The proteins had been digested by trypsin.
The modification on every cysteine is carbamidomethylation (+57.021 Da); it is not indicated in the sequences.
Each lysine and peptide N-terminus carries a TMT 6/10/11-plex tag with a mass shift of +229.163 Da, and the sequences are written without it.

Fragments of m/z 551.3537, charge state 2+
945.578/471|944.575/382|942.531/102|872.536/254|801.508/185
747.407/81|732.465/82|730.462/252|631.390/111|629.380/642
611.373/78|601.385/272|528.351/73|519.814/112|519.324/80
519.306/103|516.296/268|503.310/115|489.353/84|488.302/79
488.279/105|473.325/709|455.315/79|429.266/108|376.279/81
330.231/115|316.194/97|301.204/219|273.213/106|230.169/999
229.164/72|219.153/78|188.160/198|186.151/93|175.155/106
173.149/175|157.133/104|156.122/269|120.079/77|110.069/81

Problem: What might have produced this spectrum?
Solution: AAGSIPK [almost certain, 98%]

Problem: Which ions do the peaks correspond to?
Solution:
y(1) 376.28
y(2) 473.33
y(5) 730.46
y(6) 801.51
b(1) 301.20
b(3) 429.27
b(4) 516.30
b(5) 629.38
y(2)-18 455.32
b(5)-18 611.37
a(1) 273.21
a(4) 488.30
a(5) 601.39
whole tag 230.17

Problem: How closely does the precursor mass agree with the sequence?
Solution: With a calculated m/z of 551.3552, the error comes to -2.8 ppm.

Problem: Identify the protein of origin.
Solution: Peptidase_M41 domain-containing protein (HaLaN_15395, A0A699ZGK8, Haematococcus lacustris), residues 17 to 23; it is shared, with other genes numbering 1.